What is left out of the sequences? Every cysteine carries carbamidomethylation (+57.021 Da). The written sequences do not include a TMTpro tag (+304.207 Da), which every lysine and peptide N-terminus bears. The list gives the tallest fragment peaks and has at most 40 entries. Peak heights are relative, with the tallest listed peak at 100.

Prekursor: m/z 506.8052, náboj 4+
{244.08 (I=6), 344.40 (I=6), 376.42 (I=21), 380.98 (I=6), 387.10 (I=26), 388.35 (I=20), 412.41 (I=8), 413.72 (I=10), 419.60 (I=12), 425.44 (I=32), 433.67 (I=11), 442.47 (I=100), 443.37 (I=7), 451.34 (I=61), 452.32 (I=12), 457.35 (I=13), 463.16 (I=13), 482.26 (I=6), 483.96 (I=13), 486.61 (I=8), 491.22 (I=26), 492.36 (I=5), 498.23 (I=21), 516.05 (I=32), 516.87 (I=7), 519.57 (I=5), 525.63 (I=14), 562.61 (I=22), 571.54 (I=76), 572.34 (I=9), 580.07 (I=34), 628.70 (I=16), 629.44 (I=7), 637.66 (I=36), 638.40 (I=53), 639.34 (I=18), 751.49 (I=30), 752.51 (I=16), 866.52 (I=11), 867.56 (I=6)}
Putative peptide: SVFLDQM(ox)KK
Reliability: confident
Alternative assignments: none close
Chemical formula: C73[13C]21H157N15[15N]6O24S; Precursor mass error: -2.0 ppm; Explained intensity: 77%; Cleavages seen: 7 of 8; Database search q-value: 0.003; From protein: eIF5-mimic protein 1 (BZW2, Q9Y6E2); Residues: 392-400; Neutral mass: 2023.192 Da
Fragment matches: 442.47 [y2++]; 571.54 [b7++]; 451.34 [y1+]; 638.40 [b3+]; 637.66 [y5++]; 580.07 [y4++]; 425.44 [y5+++]; 516.05 [y3++]; 751.49 [b4+]; 387.10 [y4+++]; 491.22 [b2+]; 376.42 [b4++]; 498.23 [b6++]; 639.34 [b3+ isotope]; 752.51 [b4+ isotope]; 463.16 [y6+++ or a2+]; 452.32 [y1+ isotope]; 433.67 [b5++]; 866.52 [b5+]; 867.56 [b5+ isotope]; 492.36 [b2+ isotope]

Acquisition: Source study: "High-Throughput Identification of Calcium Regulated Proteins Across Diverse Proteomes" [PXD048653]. Source species: Homo sapiens. Recorded for this sample: strain: HEK293T; material: cell lysate, soluble fraction after heating; treatment: thermal gradient 42-62 °C (PISA); fraction: 3. Digestion enzyme: trypsin. The spectra come from Orbitrap Eclipse, and fragmentation was by CID. Expect fragment mass errors of up to 0.5 m/z.